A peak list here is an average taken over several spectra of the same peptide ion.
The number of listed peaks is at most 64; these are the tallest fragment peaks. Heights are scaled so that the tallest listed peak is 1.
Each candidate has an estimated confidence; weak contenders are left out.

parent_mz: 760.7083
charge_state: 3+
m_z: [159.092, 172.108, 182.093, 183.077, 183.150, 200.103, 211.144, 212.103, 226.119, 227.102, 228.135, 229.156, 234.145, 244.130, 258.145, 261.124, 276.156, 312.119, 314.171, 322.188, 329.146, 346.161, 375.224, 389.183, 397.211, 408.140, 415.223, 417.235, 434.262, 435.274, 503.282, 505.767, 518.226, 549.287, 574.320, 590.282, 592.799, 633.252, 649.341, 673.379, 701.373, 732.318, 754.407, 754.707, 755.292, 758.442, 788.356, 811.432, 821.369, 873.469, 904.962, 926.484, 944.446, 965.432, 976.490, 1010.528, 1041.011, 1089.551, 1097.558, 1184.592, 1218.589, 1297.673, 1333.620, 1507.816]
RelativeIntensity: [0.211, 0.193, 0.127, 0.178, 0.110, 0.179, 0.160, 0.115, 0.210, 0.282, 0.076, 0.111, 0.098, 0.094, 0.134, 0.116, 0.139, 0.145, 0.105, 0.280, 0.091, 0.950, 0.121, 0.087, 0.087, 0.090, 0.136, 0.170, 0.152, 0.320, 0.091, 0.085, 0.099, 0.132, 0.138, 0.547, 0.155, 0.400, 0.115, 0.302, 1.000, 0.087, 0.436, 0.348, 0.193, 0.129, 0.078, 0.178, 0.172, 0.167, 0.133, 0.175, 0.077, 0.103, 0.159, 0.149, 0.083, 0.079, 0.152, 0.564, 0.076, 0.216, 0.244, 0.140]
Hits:
1) QAEGSGENPLISSHDALAQVEK [0.99]
Formula: C95H154N28O37
Labelled peaks:
ion	m/z
a2+	172.108
b2-H2O+	182.093
b2-NH3+	183.077
internal PL-CO	183.150
b2+	200.103
internal PL	211.144
internal NP	212.103
internal QV	228.135
y2-H2O+	258.145
y2+	276.156
b3-NH3+	312.119
b3+	329.146
y3+	375.224
y4+	503.282
y9++	505.767
y10++	549.287
y5+	574.320
y11++	592.799
y12++	649.341
y14++	754.407
p-H2O+++	754.707
b8-H2O+	755.292
y7+	758.442
b16-H2O++	788.356
y15++	811.432
y8+	873.469
b19-H2O++	944.446
b10-H2O+	965.432
y19++	976.490
y9+	1010.528
y20++	1041.011
y10+	1097.558
y11+	1184.592
y12+	1297.673
y14+	1507.816

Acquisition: The sample comes from Escherichia coli. For these spectra the fragmentation method was HCD.